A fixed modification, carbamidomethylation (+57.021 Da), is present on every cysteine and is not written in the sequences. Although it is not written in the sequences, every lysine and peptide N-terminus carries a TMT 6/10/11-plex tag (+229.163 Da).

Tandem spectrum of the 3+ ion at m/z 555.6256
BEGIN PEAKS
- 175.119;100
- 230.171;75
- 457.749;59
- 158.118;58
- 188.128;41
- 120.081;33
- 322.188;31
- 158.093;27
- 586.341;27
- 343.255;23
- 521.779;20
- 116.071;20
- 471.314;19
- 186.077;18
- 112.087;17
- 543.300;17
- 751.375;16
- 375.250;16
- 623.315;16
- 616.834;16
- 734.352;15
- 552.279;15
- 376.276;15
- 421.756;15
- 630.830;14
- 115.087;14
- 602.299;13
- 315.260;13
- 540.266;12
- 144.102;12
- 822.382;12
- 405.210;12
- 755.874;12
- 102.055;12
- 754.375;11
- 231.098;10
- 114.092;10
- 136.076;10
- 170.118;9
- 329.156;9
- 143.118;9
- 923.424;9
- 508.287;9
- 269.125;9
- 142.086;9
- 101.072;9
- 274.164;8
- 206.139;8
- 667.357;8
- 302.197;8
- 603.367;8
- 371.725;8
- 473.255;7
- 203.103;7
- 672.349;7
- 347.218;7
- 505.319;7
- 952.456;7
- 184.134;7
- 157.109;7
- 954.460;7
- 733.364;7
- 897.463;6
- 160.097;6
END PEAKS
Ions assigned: 175.119: y1 +R; 405.210: y3 +TE; 552.279: y4 +F; 623.315: y5 +A; 751.375: y6 +Q; 923.424: y8 +GD; 540.266: y9++ +R; 343.255: b1 +I; 471.314: b2 +Q; 586.341: b3 +D; 371.725: b4++ +R; 457.749: b6++ +GD; 521.779: b7++ +Q; 630.830: b9++ +AF; 157.109: y1-H2O; 158.093: y1-NH3; 733.364: y6-H2O; 734.352: y6-NH3; 897.463: b6-NH3; 672.349: b10-H2O++; 315.260: a1; 203.103: internal TE-CO; 231.098: internal TE; 329.156: internal DRG; 101.072: immonium Q; 102.055: immonium E; 112.087: immonium R-NH3; 120.081: immonium F; 230.171: tag ion
Match: IQDRGDQAFTER, 99%
Share of listed intensity explained: 56%; Cleavages seen: 9 of 11; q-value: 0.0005; Protein: MAP kinase-activated protein kinase 2 (Mapkapk2, P49138); Protein positions: 136-147; Precursor neutral mass: 1663.855 Da

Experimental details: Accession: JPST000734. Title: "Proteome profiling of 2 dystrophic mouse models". The sample analysed here came from Mus musculus. Sample details: strain: C57BL/6 background; material: tibialis anterior muscle; health: mixed: healthy and Duchenne muscular dystrophy models; multiplexed genotypes: wild type, mdx, mdx52 (3 mice each); fraction: IEF fraction 47. Protease for the digest: trypsin. Instrument: Q Exactive, HCD.